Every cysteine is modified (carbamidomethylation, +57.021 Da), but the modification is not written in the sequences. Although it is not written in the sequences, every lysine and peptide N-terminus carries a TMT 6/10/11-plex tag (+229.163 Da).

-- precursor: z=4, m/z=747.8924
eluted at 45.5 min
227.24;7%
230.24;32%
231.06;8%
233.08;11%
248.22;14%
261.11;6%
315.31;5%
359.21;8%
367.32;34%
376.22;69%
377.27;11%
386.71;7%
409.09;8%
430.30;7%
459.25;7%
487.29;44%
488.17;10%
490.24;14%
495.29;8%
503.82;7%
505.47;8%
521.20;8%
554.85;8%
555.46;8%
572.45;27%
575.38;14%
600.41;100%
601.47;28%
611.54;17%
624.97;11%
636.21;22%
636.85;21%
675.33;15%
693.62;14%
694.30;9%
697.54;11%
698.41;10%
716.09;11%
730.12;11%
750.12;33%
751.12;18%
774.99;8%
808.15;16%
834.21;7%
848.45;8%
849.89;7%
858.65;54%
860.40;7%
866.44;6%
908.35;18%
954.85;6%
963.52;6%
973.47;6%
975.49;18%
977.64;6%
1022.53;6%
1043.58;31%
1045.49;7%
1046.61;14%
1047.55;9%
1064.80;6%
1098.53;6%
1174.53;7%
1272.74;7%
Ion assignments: y1 +K (376.22); y2^2 +K (367.32); y4 +ED (977.64); y5^2 +M (554.85); y9^2 (808.15); y10^2 +T (858.65); y11^2 +V (908.35); b1 +E (359.21); b2 +A (430.30); b3 +G (487.29); b4 +I (600.41); b5 +P (697.54); b6 +Y (860.40); b7 +D (975.49); b8 +A (1046.61); b9 +Q (1174.53); a3 (459.25); y1 13C (377.27); b3 13C (488.17); b4 13C (601.47); b8 13C (1047.55)
Likeliest peptide: EAGIPYDAQVTDIDYMEDKK
Confidence: 99%
PTMs: only the fixed ones
Monoisotopic mass: 2987.5406 Da
Error: -0.0 ppm
Share of listed intensity explained: 49%
Cleavages seen: 15 of 19

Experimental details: The specimen is from Mus musculus. The proteins underwent trypsin digestion. The experiment used Orbitrap Eclipse as its mass spectrometer. MS2 resolution: low (0.5 m/z tolerance).